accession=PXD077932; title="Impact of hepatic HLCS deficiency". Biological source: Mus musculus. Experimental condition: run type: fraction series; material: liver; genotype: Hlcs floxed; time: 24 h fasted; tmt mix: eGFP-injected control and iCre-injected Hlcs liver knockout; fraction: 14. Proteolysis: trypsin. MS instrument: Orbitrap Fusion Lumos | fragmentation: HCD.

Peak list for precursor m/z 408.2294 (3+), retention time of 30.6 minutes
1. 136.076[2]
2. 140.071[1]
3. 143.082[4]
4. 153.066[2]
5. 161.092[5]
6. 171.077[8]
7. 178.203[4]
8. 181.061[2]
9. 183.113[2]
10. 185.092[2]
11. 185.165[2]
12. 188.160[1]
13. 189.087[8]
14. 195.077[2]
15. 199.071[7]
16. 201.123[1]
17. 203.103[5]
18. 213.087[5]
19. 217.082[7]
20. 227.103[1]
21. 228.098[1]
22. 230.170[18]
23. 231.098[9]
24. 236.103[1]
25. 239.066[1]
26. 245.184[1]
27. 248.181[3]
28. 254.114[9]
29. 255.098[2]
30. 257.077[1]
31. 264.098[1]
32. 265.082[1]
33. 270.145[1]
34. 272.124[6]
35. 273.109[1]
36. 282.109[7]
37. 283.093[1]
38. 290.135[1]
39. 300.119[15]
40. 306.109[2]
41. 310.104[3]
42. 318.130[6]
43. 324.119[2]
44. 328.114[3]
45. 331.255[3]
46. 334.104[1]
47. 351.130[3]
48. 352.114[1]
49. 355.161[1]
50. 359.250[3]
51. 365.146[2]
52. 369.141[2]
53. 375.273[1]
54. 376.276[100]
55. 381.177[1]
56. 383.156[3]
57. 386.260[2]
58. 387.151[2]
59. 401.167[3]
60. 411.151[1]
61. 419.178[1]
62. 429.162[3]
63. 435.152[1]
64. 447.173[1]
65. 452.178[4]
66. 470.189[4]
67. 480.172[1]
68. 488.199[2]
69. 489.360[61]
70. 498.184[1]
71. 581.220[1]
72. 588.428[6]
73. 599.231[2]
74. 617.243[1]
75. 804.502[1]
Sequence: TSTESEVLK(tmt)
Estimated confidence: 99%
Modifications: a TMT 6/10/11-plex tag on K9
Calculated monoisotopic mass: 1221.6655 Da
Share of listed intensity explained: 72%
Cleavages seen: 6 of 8
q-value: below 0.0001
Organism: Mus musculus
Fragment assignments: y1 (376.28) | y2 (489.36) | whole tag (230.17) | internal STE-H2O (300.12) | internal TE (231.10) | b2-H2O (171.08) | b2 (189.09) | internal ES-H2O (199.07) | internal ES (217.08) | b3-H2O (272.12) | y3 (588.43) | internal STE (318.13) | a2 (161.09) | internal TE-H2O (213.09) | internal TE-CO (203.10) | b4-H2O (401.17) | y1-NH3 (359.25) | b5-H2O (488.20) | b3 (290.14) | b4 (419.18) | y2 2+ (245.18) | b6-H2O (617.24) | internal TESE (447.17) | y5 (804.50)